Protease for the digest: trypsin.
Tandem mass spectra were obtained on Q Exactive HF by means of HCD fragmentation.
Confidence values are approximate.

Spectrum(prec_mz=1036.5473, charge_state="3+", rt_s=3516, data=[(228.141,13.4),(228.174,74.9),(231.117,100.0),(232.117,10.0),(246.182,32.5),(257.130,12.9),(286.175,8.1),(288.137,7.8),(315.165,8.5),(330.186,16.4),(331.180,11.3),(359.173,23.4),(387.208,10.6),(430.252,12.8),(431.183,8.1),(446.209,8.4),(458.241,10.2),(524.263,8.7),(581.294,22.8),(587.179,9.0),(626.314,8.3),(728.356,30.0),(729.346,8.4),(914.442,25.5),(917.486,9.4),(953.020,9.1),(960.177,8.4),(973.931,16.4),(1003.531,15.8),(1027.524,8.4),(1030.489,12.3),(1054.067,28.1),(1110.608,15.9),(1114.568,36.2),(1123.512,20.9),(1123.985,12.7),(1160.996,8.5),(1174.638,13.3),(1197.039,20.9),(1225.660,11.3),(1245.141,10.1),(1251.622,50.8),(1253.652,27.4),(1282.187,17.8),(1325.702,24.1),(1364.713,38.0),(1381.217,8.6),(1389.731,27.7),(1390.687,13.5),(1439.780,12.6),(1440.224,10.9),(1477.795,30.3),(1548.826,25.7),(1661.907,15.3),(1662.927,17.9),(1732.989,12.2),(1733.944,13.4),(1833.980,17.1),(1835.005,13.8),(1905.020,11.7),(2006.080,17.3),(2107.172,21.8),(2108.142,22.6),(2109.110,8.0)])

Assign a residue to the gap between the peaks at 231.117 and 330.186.
Measured gap 99.069 versus residue mass 99.068: a match to valine (V).

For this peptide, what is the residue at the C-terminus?
K (lysine).

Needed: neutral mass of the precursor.
3106.620 Da, the result of (m/z minus 1.00728) times 3.

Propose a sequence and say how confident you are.
1) MVVGASGGTQITTATALAIIHSLWFGYDVK - 99%

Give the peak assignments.
231.117	b2
246.182	y2
286.175	int. TAL
315.165	int. VGAS
330.186	b3
387.208	b4
430.252	a5
458.241	b5
524.263	int. HSLW
581.294	y5
626.314	y10²⁺
728.356	y6
914.442	y7
917.486	y16²⁺
953.020	y17²⁺
1003.531	y18²⁺
1027.524	y8
1054.067	y19²⁺
1110.608	y20²⁺
1114.568	y9
1174.638	y21²⁺
1245.141	y23-NH3²⁺
1251.622	y10
1253.652	y23²⁺
1282.187	y24²⁺
1325.702	y25²⁺
1364.713	y11
1381.217	y27-NH3²⁺
1389.731	y27²⁺
1477.795	y12
1548.826	y13
1661.907	y14
1833.980	y16
1905.020	y17
2006.080	y18

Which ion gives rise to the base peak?
For m/z 231.117, the assignment is b2: the first 2 residues (MV), charge 1+.

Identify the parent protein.
Glutathione hydrolase (F7DXY0), residues 539 to 568; the same sequence is also encoded elsewhere (other genes: 1).

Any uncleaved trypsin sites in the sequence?
The peptide contains none.

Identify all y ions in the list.
y2, y5, y6, y7, y8, y9, y10, y11, y12, y13, y14, y16, y17, y18, y19, y20, y21, y23, y24, y25 and y27.